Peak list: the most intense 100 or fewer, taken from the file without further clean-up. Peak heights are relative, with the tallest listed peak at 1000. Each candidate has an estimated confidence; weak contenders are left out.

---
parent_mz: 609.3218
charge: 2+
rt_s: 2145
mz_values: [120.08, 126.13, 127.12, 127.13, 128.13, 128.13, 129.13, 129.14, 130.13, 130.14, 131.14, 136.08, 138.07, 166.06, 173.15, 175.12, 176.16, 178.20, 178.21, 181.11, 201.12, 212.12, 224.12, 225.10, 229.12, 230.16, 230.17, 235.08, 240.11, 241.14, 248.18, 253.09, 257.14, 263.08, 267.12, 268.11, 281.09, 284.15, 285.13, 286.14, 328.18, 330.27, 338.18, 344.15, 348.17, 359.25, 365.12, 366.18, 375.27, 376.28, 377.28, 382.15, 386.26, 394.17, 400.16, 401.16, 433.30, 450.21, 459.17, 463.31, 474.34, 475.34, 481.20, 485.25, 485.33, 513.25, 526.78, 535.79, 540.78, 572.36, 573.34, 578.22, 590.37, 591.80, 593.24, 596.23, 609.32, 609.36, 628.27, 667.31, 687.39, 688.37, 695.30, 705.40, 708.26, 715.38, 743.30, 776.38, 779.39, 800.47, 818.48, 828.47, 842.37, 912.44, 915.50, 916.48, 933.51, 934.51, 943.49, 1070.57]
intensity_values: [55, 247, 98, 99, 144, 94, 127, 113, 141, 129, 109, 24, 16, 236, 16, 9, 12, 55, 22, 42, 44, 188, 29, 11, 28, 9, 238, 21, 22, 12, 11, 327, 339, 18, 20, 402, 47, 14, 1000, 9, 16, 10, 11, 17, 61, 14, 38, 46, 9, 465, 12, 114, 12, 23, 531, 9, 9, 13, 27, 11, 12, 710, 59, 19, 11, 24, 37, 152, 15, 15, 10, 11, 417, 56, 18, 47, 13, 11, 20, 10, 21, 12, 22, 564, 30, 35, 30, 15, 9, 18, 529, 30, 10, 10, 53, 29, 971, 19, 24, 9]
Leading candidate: FHDIDDVK[TMT6plex]
Reliability: secure
Modifications: a TMT 6/10/11-plex tag on K8; Theoretical neutral mass: 1216.6291 Da; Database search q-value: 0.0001; Protein's organism: Mus musculus; Neutral mass: 1216.629 Da; Stretches of unproven order: none
Fragment ions: 285.13 (b2); 933.51 (y6); 475.34 (y2); 705.40 (y4); 400.16 (b3); 818.48 (y5); 376.28 (y1); 590.37 (y3); 257.14 (a2); 253.09 (int. HD); 126.13 (reporter ion); 230.17 (whole tag); 535.79 (y7++); 128.13 (reporter ion); 130.13 (reporter ion); 130.14 (reporter ion); 129.13 (reporter ion); 382.15 (b3-H2O); 129.14 (reporter ion); 131.14 (reporter ion); 127.13 (reporter ion); 127.12 (reporter ion); 128.13 (reporter ion); 481.20 (int. HDID); 120.08 (immonium F); 915.50 (y6-H2O); 366.18 (int. HDI); 201.12 (int. DI-CO); 526.78 (y7-H2O++); 743.30 (b6); 916.48 (y6-NH3); 229.12 (int. DI); 459.17 (int. DIDD); 513.25 (b4); 687.39 (y4-H2O); 628.27 (b5); 267.12 (b2-H2O); 934.51 (y6 13C); 485.25 (a4); 800.47 (y5-H2O); 344.15 (int. DID); 572.36 (y3-H2O); 359.25 (y1-NH3); 609.32 (precursor++); 688.37 (y4-NH3); 377.28 (y1 13C); 225.10 (int. HD-CO); 842.37 (b7); 573.34 (y3-NH3); 286.14 (b2 13C); 401.16 (b3 13C); 1070.57 (y7)

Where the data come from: Material from Mus musculus was analysed. Sample details: run type: fraction series; material: liver; genotype: Hlcs floxed; time: 24 h fasted; tmt mix: eGFP-injected control and iCre-injected Hlcs liver knockout; fraction: 9. Enzymatic digestion was performed using trypsin. Acquired on Orbitrap Fusion Lumos with HCD.